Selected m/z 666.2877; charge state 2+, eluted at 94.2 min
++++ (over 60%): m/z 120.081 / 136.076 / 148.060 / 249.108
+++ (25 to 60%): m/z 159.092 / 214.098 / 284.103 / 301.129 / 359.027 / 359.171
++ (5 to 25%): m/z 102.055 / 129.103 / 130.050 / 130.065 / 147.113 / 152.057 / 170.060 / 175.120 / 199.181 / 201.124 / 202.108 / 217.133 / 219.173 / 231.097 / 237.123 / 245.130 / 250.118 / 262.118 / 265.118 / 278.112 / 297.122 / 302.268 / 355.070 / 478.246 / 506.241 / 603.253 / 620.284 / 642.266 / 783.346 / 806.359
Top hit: WNPFNFNYTE [85%]
PTMs: none
Elemental formula: C64H78N14O18
Calculated mass: 1330.5619 Da
Mass error: -0.8 ppm
Cleavages seen: 4 of 9
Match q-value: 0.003
Precursor neutral mass: 1330.561 Da
Termini: one end was not made by the enzyme
Residues whose order the peaks leave open: W1-N2, P3-F6, N7-Y8
Assignments: 136.08 (imm Y), 249.11 (y2), 120.08 (imm F), 148.06 (y1), 159.09 (imm W), 284.10 (b2-NH3), 359.17 (NPF internal), 301.13 (b2), 262.12 (FN internal), 102.06 (imm E), 231.10 (y2-H2O), 250.12 (NY-CO internal), 506.24 (PFNF internal), 130.05 (y1-H2O), 620.28 (PFNFN internal), 278.11 (NY internal), 217.13 (PF-CO internal), 806.36 (b6), 237.12 (YT-CO internal), 265.12 (YT internal), 245.13 (PF internal), 783.35 (PFNFNY internal), 642.27 (b5-NH3)

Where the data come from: Sample species: Ectocarpus siliculosus. Conditions of this sample: strain: Ec32; material: histones from isolated nuclei; extract: acid-extracted histones, SDS-PAGE gel band, protease digest. Enzyme used for proteolysis: trypsin. Spectra were acquired by HCD fragmentation; the instrument was Q Exactive HF-X.